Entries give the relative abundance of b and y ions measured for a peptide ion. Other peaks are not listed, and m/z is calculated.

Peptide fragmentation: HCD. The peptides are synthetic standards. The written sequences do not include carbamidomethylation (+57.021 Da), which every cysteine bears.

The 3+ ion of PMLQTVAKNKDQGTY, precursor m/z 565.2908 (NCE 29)
182.081 100 y1
229.101 70 b2
283.129 25 y2
340.150 5 y3
342.185 24 b3
468.209 10 y4
470.243 26 b4
477.238 11 y8(2+)
492.271 3 b9(2+)
512.757 10 y9(2+)
562.291 4 y10(2+)
571.291 34 b5
583.236 2 y5
612.815 18 y11(2+)
613.832 13 b11(2+)
670.359 9 b6
676.844 19 y12(2+)
677.861 10 b12(2+)
706.372 7 b13(2+)
711.331 8 y6
733.386 96 y13(2+)
741.396 5 b7
756.896 16 b14(2+)
798.906 65 y14(2+)
825.374 24 y7
869.491 2 b8
953.469 13 y8
1024.506 20 y9
1123.574 4 y10
1224.622 8 y11
1352.680 1 y12

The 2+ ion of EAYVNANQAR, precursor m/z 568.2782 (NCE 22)
175.119 6 y1
201.087 19 b2
246.156 11 y2
337.172 2 y6(2+)
364.150 33 b3
374.215 7 y3
386.707 13 y7(2+)
463.219 14 b4
468.238 42 y8(2+)
488.258 28 y4
503.757 3 y9(2+)
559.295 47 y5
577.262 3 b5
648.299 3 b6
673.338 100 y6
772.406 32 y7
935.469 12 y8

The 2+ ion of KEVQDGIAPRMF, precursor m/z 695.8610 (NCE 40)
166.086 10 y1
258.145 15 b2
297.127 3 y2
357.213 12 b3
453.228 3 y3
485.272 4 b4
550.281 35 y4
600.299 2 b5
621.318 28 y5
734.402 6 y6
791.423 100 y7
841.441 4 b8
906.450 37 y8
1034.509 33 y9
1133.577 26 y10
1262.620 14 y11

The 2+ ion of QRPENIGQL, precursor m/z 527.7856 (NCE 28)
132.102 17 y1
260.160 17 y2
285.167 35 b2
313.156 13 b5(2+)
317.182 12 y3
369.698 24 b6(2+)
398.209 37 b7(2+)
430.266 4 y4
462.238 35 b8(2+)
511.262 15 b4
544.309 1 y5
625.305 88 b5
738.389 96 b6
770.404 17 y7
795.411 100 b7
923.469 44 b8
926.505 1 y8

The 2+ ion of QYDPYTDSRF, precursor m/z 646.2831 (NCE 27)
166.086 2 y1
292.129 11 b2
407.156 11 b3
409.219 30 y3
443.209 54 y7(2+)
500.722 7 y8(2+)
524.246 17 y4
563.744 4 b9(2+)
625.294 36 y5
788.357 18 y6
885.410 100 y7
1000.437 42 y8
1163.500 5 y9

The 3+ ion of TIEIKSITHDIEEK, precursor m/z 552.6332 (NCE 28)
147.113 9 y1
215.139 41 b2
276.155 17 y2
344.182 12 b3
385.688 7 y6(2+)
405.198 2 y3
436.211 4 y7(2+)
457.266 2 b4
512.295 2 b9(2+)
518.282 6 y4
536.269 7 y9(2+)
569.809 6 b10(2+)
600.317 23 y10(2+)
626.351 2 b11(2+)
633.309 9 y5
656.859 22 y11(2+)
672.393 3 b6
690.872 12 b12(2+)
721.380 100 y12(2+)
770.368 6 y6
777.922 6 y13(2+)
871.416 6 y7
886.524 1 b8
984.500 2 y8
1071.532 7 y9

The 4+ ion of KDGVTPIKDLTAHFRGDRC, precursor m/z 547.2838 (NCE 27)
179.048 50 y1
477.766 7 b9(2+)
492.577 21 y12(3+)
501.267 21 b5
560.259 29 y9(2+)
562.623 21 y14(3+)
596.305 14 y15(3+)
616.801 29 y10(2+)
648.335 36 y17(3+)
674.315 86 y11(2+)
686.678 100 y18(3+)
711.404 21 b7
738.362 50 y12(2+)
843.431 14 y14(2+)

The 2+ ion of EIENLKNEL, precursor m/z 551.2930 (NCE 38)
132.102 45 y1
243.134 100 b2
372.177 19 b3
375.187 14 y3
503.282 76 y4
616.366 35 y5
727.398 33 b6
841.441 17 b7